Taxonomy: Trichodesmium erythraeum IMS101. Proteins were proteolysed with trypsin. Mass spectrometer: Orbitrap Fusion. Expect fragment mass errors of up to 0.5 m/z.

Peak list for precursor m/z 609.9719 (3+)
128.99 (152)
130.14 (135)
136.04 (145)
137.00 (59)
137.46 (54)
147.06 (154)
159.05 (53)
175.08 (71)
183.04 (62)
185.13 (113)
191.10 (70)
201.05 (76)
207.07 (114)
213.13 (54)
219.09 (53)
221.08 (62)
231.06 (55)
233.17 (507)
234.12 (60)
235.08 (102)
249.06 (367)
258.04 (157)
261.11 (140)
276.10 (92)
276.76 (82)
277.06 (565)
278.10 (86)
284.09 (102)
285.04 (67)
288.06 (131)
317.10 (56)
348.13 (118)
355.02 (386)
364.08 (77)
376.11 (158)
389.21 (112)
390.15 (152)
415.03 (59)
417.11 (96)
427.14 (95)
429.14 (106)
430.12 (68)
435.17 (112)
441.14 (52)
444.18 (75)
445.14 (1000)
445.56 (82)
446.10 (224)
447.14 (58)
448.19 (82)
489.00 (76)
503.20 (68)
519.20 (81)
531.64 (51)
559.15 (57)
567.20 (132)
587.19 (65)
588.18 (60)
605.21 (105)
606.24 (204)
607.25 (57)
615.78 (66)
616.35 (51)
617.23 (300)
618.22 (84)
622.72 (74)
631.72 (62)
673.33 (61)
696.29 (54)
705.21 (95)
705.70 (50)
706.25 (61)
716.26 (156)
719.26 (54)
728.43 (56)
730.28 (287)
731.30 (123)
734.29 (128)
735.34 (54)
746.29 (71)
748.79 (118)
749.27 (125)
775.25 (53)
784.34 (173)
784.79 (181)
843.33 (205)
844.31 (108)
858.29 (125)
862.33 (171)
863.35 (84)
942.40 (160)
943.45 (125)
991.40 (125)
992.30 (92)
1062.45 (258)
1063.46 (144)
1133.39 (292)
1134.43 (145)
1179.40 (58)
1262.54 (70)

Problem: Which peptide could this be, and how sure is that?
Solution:
1. IFASFEAAEKETDLEK (0.99)

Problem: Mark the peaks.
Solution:
128.99,y1-H2O
147.06,y1
233.17,a2
258.04,y2-H2O
261.11,b2
276.10,y2
355.02,y9 3+
389.21,y3
531.64,y9 2+
567.20,y10 2+
587.19,y5-H2O
605.21,y5
631.72,y11 2+
705.21,y12 2+
716.26,y6-H2O
734.29,y6
735.34,y6 M+1
748.79,y13 2+
784.79,y14 2+
858.29,y15 2+
862.33,y7
863.35,y7 M+1
991.40,y8
992.30,y8 M+1
1062.45,y9
1063.46,y9 M+1
1133.39,y10
1134.43,y10 M+1
1262.54,y11

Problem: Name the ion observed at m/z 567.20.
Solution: The peak at m/z 567.20 comes from y10 2+, that is, the last 10 residues (AAEKETDLEK), charge 2+.

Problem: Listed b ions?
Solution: b2.

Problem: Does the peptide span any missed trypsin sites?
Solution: 1 skipped, after K10.

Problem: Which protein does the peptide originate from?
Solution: NADH:ubiquinone reductase (non-electrogenic) (Tery_2062, Q113M1), residues 147 to 162.